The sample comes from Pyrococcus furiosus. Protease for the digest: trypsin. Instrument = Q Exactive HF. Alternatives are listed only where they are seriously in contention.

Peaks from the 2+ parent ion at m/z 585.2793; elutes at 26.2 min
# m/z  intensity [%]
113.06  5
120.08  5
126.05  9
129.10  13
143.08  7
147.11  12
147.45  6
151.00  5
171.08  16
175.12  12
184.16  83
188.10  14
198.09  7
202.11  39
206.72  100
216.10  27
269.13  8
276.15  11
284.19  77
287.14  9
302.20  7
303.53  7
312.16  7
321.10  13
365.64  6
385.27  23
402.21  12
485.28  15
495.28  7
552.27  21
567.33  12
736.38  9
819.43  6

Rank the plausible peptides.
NTAM[+15.9949]AIFEEK
Assignment confidence: confident, 99%
Other possibilities: none found

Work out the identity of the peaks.
216.10 b2, 552.27 y4, 188.10 a2, 129.10 y1-H2O, 147.11 y1, 276.15 y2, 287.14 b3, 736.38 y6, 269.13 b3-H2O, 198.09 b2-H2O, 819.43 y7-CH4SO, 120.08 immonium F

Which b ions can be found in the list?
b2 and b3.

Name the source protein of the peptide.
Proteasome subunit alpha (psmA, Q8U0L6), residues 171 to 180.

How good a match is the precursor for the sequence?
Error +0.5 ppm vs. calculated m/z 585.2790.

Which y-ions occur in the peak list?
y1, y2, y4 and y6.